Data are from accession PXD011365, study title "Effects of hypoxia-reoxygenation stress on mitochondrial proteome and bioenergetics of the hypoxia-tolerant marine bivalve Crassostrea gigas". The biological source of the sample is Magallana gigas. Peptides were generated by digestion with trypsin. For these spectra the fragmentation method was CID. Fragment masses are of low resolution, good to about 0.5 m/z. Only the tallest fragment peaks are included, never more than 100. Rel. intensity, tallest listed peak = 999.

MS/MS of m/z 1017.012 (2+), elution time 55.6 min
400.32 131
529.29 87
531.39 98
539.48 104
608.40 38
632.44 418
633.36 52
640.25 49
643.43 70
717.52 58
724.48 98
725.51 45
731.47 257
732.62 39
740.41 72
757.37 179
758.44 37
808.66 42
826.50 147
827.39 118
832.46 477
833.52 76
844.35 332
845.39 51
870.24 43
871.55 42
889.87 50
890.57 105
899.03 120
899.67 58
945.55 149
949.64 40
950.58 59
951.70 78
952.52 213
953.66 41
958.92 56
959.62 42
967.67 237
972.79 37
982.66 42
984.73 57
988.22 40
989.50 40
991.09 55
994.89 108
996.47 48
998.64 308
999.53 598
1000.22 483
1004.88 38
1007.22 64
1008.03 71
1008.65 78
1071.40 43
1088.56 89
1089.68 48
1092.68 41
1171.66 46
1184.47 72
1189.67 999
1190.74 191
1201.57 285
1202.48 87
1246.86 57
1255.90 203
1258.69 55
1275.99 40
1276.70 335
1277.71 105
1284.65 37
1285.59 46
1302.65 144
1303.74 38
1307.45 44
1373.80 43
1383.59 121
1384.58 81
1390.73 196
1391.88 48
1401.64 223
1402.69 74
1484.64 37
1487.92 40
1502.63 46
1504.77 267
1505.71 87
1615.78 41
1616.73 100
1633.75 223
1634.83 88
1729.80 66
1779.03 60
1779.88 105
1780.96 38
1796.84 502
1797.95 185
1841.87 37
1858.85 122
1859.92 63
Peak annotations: [(400.32, "b3 or y3-NH3"), (529.29, "b4"), (531.39, "y4"), (632.44, "y5"), (633.36, "y5 M+1"), (643.43, "b5"), (731.47, "y6"), (732.62, "y6 M+1"), (740.41, "b6-NH3"), (757.37, "b6"), (758.44, "b6 M+1"), (826.50, "b7-H2O"), (832.46, "y7"), (833.52, "y7 M+1"), (844.35, "b7"), (845.39, "b7 M+1"), (899.03, "y15++"), (945.55, "y8"), (967.67, "y16++"), (1008.03, "precursor-H2O++"), (1071.40, "b9-NH3"), (1088.56, "b9"), (1089.68, "b9 M+1"), (1092.68, "y9"), (1171.66, "y10-H2O"), (1184.47, "b10-NH3"), (1189.67, "y10"), (1190.74, "y10 M+1"), (1201.57, "b10"), (1202.48, "b10 M+1"), (1258.69, "y11-H2O"), (1276.70, "y11"), (1277.71, "y11 M+1"), (1284.65, "b11-H2O"), (1285.59, "b11-NH3"), (1302.65, "b11"), (1303.74, "b11 M+1"), (1383.59, "b12-H2O"), (1384.58, "b12-H2O M+1"), (1390.73, "y12"), (1391.88, "y12 M+1"), (1401.64, "b12"), (1402.69, "b12 M+1"), (1484.64, "b13-H2O"), (1502.63, "b13"), (1504.77, "y13"), (1505.71, "y13 M+1"), (1615.78, "y14-H2O"), (1616.73, "b14"), (1633.75, "y14"), (1634.83, "y14 M+1"), (1729.80, "b15"), (1779.88, "y15-NH3"), (1780.96, "y15-NH3 M+1"), (1796.84, "y15"), (1797.95, "y15 M+1"), (1841.87, "b16-NH3"), (1858.85, "b16"), (1859.92, "b16 M+1")]
Best match: VHYENNSPFLTVTNLER
Probability: 99%
Modifications: none; Matched intensity: 69%; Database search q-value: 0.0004; Order taken from the database: none